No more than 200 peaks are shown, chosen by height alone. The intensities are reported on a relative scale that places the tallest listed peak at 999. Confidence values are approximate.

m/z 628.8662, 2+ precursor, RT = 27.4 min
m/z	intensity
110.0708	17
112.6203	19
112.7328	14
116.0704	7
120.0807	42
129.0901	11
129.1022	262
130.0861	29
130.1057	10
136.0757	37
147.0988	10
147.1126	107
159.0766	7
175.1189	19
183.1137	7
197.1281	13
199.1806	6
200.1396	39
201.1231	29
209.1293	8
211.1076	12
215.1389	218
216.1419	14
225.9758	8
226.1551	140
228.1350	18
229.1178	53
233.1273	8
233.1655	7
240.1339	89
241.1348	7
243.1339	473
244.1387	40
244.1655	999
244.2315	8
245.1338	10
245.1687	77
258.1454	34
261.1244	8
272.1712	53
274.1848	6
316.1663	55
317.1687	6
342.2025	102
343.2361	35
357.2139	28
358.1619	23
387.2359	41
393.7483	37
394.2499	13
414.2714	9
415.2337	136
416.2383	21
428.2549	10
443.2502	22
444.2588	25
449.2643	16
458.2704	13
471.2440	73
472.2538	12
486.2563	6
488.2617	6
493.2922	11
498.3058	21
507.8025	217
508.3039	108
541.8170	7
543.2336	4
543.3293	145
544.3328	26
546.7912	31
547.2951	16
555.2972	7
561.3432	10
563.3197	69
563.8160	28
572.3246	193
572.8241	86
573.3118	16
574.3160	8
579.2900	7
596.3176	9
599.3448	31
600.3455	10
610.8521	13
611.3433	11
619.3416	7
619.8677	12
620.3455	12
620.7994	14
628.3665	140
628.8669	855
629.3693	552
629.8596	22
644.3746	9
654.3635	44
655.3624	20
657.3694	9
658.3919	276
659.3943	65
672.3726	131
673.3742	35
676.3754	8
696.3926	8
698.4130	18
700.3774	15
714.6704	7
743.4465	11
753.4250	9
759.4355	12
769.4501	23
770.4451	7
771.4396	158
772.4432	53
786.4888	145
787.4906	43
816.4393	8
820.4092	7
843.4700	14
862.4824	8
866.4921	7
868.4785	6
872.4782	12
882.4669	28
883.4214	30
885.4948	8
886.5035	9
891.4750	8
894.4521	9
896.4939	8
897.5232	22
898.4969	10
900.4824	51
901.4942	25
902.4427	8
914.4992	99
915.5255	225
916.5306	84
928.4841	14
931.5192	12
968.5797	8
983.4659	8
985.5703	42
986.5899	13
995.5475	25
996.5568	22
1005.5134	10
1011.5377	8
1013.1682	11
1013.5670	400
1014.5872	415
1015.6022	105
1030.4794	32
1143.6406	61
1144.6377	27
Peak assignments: 147.11 y1, 244.17 y2, 343.24 y3, 414.27 y4, 561.34 y5, 658.39 y6, 786.49 y7, 393.75 y7++, 915.53 y8, 458.27 y8++, 507.80 y9++, 1143.64 y10, 572.32 y10++, 243.13 b2, 342.20 b3, 471.24 b4, 599.34 b5, 696.39 b6, 843.47 b7, 914.50 b8, 1013.57 b9, 129.10 y1-H2O, 130.09 y1-NH3, 226.16 y2-H2O, 897.52 y8-H2O, 898.50 y8-NH3, 449.26 y8-H2O++, 563.32 y10-H2O++, 896.49 b8-H2O, 995.55 b9-H2O, 215.14 a2, 443.25 a4, 886.50 a8, 985.57 a9, 619.87 p-H2O++, 628.87 p++, 197.13 VP internal, 201.12 EV-CO internal, 211.11 EV-H2O internal, 229.12 EV internal, 240.13 EK-H2O internal, 258.15 EK internal, 316.17 PFA internal, 357.21 VEK internal, 358.16 EVE internal, 415.23 PFAV internal, 444.26 KPFA internal, 486.26 EVEK internal, 120.08 imm F, 130.11 y1-H2O iso1, 216.14 a2 iso1, 241.13 EK-H2O internal iso1, 244.14 b2 iso1, 245.17 y2 iso1, 317.17 PFA internal iso1, 394.25 y7++ iso1, 416.24 PFAV internal iso1, 508.30 y9++ iso1, 563.82 y10-H2O++ iso1, 572.82 y10++ iso1, 600.35 b5 iso1, 629.37 p++ iso1, 659.39 y6 iso1, 787.49 y7 iso1, 916.53 y8 iso1, 996.56 b9-H2O iso1, 1144.64 y10 iso1
Likeliest peptide: IEVEKPFAVPK
Est. probability: 99%
Modified residues: none | Chemical formula: C60H97N13O16 | Matched intensity: 75% | Backbone bonds with an ion: 10 of 10 | Order not shown by the fragments: none

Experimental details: The material is from Scophthalmus maximus. Experimental condition: material: liver lipid droplets; time: 48 hours post-injection; treatment: PBS injection (control). The proteins had been digested by trypsin. Note that the data were acquired on Q Exactive HF with HCD fragmentation.